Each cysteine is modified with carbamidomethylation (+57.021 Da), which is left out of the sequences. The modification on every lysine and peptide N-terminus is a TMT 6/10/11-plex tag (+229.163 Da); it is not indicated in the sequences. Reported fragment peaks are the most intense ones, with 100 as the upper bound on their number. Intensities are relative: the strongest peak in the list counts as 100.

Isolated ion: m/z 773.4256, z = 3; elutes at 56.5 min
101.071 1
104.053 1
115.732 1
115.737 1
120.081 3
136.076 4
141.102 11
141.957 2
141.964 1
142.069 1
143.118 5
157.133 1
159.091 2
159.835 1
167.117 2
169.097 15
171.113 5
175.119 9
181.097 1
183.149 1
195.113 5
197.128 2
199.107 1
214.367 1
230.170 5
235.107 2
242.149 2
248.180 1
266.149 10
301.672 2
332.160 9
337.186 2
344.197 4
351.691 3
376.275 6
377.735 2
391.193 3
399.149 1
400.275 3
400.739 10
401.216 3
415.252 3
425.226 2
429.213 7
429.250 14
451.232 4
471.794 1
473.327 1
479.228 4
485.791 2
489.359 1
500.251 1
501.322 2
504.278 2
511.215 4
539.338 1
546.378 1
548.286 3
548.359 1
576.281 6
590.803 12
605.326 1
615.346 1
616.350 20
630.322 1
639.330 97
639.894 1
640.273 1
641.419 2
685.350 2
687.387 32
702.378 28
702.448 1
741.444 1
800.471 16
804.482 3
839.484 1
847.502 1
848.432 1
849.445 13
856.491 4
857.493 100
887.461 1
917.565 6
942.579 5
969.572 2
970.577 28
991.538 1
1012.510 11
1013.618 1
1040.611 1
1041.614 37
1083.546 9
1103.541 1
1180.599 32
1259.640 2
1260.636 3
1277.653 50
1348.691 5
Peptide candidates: {"GLTDALGIAPPAYFPTISER": 0.99}
PTMs: only the fixed ones | Theoretical neutral mass: 2317.2521 Da | Error: +1.2 ppm | Matched intensity: 85% | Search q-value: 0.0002 | Organism: Oceanidesulfovibrio marinus | Neutral mass: 2317.255 Da
Peak annotations:
b7 857.493
y11^2 639.330
y11 1277.653
b9 1041.614
y10 1180.599
b5 687.387
y6 702.378
b8 970.577
b4 616.350
b6 800.471
AP internal 169.097
y7 849.445
y10^2 590.803
y8 1012.510
AP-28 internal 141.102
APP internal 266.149
PAY internal 332.160
y1 175.119
y9 1083.546
PPAY internal 429.213
PPAYF internal 576.281
intact tag 230.170
LG internal 171.113
a8 942.579
LG-28 internal 143.118
y12 1348.691
PP internal 195.113
imm Y 136.076
PAYF internal 479.228
y3 391.193
b2 400.275
imm F 120.081
y11-17 1260.636
y6^2 351.691
PP-28 internal 167.117
b3 501.322
ALG internal 242.149
y11-18 1259.640
y6-17 685.350
AY internal 235.107
y7^2 425.226
y4 504.278
APPA internal 337.186
a9 1013.618
PT internal 199.107
y5 605.326
y11-18^2 630.322
PT-18 internal 181.097
a3 473.327
b7-18 839.484

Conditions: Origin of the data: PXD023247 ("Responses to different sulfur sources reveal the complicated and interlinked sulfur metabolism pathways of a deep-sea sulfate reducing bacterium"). In terms of species, the sample is from Oceanidesulfovibrio marinus. Cells lysed by sonication in 8 M urea; reduced, alkylated, trypsin digested; TMT labelled, pooled; high-pH reverse-phase fractionation; nanoLC-MS/MS on Q Exactive Plus, NSI positive mode, data-dependent acquisition. Experimental condition: run type: fraction series; strain: CS1; material: cells. Proteins were proteolysed with trypsin. Which instrument and fragmentation? Q Exactive Plus and HCD.